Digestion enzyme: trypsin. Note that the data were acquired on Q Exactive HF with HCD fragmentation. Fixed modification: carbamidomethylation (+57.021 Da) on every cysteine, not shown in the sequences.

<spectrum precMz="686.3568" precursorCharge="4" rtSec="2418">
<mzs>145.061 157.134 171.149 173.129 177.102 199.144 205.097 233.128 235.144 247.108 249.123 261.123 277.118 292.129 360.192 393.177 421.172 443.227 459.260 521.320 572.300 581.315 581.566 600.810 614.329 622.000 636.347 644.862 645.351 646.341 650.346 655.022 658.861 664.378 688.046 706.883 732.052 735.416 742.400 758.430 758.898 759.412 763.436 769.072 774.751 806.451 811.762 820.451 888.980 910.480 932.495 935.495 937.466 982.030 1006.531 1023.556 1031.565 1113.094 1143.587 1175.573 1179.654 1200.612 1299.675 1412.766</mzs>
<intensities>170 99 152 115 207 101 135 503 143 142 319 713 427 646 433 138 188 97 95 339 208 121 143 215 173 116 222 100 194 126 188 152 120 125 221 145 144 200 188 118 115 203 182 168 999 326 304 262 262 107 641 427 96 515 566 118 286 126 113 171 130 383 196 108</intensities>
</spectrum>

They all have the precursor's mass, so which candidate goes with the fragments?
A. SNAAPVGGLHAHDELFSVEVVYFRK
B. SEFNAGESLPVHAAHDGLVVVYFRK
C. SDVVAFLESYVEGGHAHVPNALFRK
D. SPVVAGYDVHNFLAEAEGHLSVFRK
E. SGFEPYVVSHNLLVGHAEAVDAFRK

E fits best. Ion types: b and y; matched: 0 for A, 2 for B, 0 for C, 0 for D and 29 for E.

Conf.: very strong, 99%
Fragment matches: b2 at 145.061; int VV-CO at 171.149; int GF-CO at 177.102; int VV at 199.144; int GF at 205.097; int PY-CO at 233.128; int FE-CO at 249.123; int PY at 261.123; int FE at 277.118; b3 at 292.129; int PYV at 360.192; a4 at 393.177; b4 at 421.172; int PYVV at 459.260; y4 at 521.320; y10^2+ at 572.300; y11^2+ at 600.810; y17^3+ at 622.000; y5 at 636.347; y12^2+ at 650.346; y18^3+ at 655.022; y19^3+ at 688.046; y13^2+ at 706.883; y6 at 735.416; y20^3+ at 742.400; y14^2+ at 763.436; y21^3+ at 774.751; y7 at 806.451; y15^2+ at 820.451; y16^2+ at 888.980; y17^2+ at 932.495; y8 at 935.495; y18^2+ at 982.030; y9 at 1006.531; y19^2+ at 1031.565; y20^2+ at 1113.094; y10 at 1143.587; y11 at 1200.612; y12 at 1299.675; y13 at 1412.766